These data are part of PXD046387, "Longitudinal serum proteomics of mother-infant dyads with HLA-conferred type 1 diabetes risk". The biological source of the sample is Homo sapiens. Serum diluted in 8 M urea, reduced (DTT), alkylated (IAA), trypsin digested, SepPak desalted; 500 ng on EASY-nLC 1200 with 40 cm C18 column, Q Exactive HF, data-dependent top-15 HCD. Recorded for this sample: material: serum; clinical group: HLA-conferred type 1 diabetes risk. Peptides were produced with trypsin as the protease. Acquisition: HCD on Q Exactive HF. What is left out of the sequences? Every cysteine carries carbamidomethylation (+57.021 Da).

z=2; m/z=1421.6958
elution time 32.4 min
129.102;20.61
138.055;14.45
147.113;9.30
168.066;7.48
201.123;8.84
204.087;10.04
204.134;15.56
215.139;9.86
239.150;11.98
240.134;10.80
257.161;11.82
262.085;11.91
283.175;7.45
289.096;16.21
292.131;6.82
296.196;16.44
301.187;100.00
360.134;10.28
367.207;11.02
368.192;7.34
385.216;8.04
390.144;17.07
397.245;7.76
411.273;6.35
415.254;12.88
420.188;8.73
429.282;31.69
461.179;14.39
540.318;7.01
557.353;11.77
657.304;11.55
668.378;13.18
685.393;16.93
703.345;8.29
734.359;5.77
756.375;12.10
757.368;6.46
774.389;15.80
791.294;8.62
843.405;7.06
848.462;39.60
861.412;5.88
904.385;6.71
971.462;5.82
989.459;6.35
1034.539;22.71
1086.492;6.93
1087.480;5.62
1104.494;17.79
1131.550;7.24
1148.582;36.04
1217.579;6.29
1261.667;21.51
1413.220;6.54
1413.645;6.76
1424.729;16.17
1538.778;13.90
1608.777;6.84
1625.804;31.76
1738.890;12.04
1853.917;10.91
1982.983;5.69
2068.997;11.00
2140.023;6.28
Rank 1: VTITCQASQDISNYLNWYQQKPGK [very high]
Cleavages seen: 19 of 23; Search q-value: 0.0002; Source protein: Immunoglobulin kappa variable 1-33 (IGKV1-33, P01594); Organism: Homo sapiens; Observed mass: 2841.377 Da; Residues the ladder does not order: V1-T2, I3-T4, C5-Q6
Peak identities: y1-H2O = 129.102 | y1 = 147.113 | b2 = 201.123 | y2 = 204.134 | internal TI = 215.139 | internal QK = 257.161 | internal TC = 262.085 | y3-H2O = 283.175 | internal CQ = 289.096 | internal YQ = 292.131 | b3-H2O = 296.196 | y3 = 301.187 | internal CQA = 360.134 | internal QQK = 385.216 | internal TCQ = 390.144 | b4-H2O = 397.245 | y4-H2O = 411.273 | b4 = 415.254 | internal YQQ = 420.188 | y4 = 429.282 | internal TCQA = 461.179 | y5-NH3 = 540.318 | y6-NH3 = 668.378 | y6 = 685.393 | b6 = 703.345 | b7-H2O = 756.375 | b8-H2O = 843.405 | y7 = 848.462 | b8 = 861.412 | b9-H2O = 971.462 | y8 = 1034.539 | b10-H2O = 1086.492 | b10-NH3 = 1087.480 | b10 = 1104.494 | y9-NH3 = 1131.550 | y9 = 1148.582 | b11 = 1217.579 | y10 = 1261.667 | y11 = 1424.729 | y12 = 1538.778 | y13-NH3 = 1608.777 | y13 = 1625.804 | y14 = 1738.890 | y15 = 1853.917 | y17 = 2068.997